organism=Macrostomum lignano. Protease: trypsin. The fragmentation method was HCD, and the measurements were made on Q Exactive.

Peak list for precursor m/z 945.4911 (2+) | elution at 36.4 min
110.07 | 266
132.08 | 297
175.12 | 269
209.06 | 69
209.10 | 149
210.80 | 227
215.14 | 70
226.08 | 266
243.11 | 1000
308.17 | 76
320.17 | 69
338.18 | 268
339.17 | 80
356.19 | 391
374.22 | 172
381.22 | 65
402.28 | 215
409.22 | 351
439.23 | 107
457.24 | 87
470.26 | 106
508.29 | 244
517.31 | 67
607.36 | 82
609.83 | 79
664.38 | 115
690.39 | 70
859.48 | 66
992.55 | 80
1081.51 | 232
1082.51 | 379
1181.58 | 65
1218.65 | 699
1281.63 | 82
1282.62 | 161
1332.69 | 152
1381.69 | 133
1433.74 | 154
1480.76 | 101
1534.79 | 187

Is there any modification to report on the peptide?
Nope.

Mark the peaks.
175.12 -> y1 +R, 402.28 -> y3 +VK, 517.31 -> y4 +D, 664.38 -> y5 +F, 992.55 -> y8 +NTI, 1218.65 -> y10 +PE, 609.83 -> y10++, 1332.69 -> y11 +N, 1433.74 -> y12 +T, 1534.79 -> y13 +T, 243.11 -> b2 +NQ, 356.19 -> b3 +L, 457.24 -> b4 +T, 226.08 -> b2-NH3, 338.18 -> b3-H2O, 339.17 -> b3-NH3, 439.23 -> b4-H2O, 215.14 -> internal LT

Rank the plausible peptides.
{"NQLTTNPENTIFDVKR": "99%"}